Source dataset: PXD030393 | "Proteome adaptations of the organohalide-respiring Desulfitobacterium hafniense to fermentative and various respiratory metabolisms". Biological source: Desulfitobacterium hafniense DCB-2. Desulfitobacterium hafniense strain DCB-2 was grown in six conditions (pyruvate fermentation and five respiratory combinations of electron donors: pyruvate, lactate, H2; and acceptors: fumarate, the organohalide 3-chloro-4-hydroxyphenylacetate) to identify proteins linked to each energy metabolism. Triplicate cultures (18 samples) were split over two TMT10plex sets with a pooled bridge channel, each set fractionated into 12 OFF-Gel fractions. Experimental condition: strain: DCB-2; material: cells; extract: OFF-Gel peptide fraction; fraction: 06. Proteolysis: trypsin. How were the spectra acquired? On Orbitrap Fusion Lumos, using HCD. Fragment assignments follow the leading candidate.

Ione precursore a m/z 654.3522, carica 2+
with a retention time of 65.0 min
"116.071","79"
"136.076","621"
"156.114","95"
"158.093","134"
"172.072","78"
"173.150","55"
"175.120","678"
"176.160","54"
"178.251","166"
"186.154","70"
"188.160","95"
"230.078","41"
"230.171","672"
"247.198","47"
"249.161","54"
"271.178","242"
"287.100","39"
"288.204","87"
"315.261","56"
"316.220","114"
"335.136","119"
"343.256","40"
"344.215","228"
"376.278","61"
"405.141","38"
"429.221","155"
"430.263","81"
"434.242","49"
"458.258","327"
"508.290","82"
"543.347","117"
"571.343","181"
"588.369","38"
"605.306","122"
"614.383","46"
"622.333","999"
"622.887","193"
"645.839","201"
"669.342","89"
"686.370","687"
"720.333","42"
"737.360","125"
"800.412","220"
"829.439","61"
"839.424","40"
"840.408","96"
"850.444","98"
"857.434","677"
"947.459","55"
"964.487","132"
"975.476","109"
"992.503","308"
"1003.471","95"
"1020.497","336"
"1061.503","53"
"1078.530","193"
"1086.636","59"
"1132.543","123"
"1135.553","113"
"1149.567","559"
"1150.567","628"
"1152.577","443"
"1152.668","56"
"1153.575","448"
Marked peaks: 136.076 Imm-Y; 158.093 y1-NH3; 172.072 internal-NG; 175.120 y1; 230.078 internal-DN; 230.171 tag ion; 271.178 y2-NH3; 287.100 internal-DNG; 288.204 y2; 316.220 a1; 335.136 internal-NGY; 344.215 b1; 430.263 a2; 434.242 y3-NH3; 458.258 b2; 508.290 y4; 543.347 a3; 571.343 b3; 605.306 y5-NH3; 622.333 y5; 645.839 precursor-NH3(2+); 669.342 b4-NH3; 686.370 b4; 720.333 y6-NH3; 737.360 y6; 800.412 b5; 829.439 a6; 839.424 b6-H2O; 840.408 b6-NH3; 850.444 y7; 857.434 b6; 947.459 y8-NH3; 964.487 y8; 992.503 a7; 1003.471 b7-NH3; 1020.497 b7
Possible sequences:
1. [TMT6plex]-NNLDNGYIR (99%)
Precursor mass error: +5.0 ppm
Explained intensity: 67%
Backbone bonds with an ion: 8 of 8
From protein: Branched-chain-amino-acid aminotransferase (ilvE, B8FU94)
Protein's organism: Desulfitobacterium hafniense
Stretches of unproven order: none